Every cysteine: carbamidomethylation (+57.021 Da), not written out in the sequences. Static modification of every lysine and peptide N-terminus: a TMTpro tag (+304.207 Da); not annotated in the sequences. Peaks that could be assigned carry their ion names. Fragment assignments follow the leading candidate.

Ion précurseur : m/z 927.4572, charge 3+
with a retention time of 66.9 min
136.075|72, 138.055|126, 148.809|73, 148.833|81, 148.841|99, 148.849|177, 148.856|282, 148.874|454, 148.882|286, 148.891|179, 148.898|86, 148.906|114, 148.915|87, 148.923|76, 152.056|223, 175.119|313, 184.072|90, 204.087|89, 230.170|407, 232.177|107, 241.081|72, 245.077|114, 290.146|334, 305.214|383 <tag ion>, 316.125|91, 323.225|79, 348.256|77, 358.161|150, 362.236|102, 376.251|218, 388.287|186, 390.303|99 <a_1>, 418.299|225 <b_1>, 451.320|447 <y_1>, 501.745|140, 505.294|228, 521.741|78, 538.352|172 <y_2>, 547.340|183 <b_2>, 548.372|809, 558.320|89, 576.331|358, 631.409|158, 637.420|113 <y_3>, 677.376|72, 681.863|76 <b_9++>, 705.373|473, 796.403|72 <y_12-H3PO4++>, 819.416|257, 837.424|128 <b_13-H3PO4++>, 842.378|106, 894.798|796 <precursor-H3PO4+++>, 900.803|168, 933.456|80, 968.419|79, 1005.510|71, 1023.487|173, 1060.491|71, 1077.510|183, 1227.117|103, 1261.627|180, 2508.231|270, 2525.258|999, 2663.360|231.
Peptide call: LETSLQDRDQGGS(ph)QEDVSK (prob. 55%); alternatively LETS(ph)LQDRDQGGSQEDVSK (prob. 25%); alternatively LET(ph)SLQDRDQGGSQEDVSK (prob. 15%)
From protein: Erythrocyte membrane protein band 4.1 like 1 (Epb41l1, E9PV14) | Species: Mus musculus

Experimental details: In terms of species, the sample is from Mus musculus. Recorded for this sample: material: chondrocytes; extract: phosphopeptide enriched (Fe-NTA); fraction: 03. Cleaved with trypsin. Instrument: Orbitrap Fusion Lumos.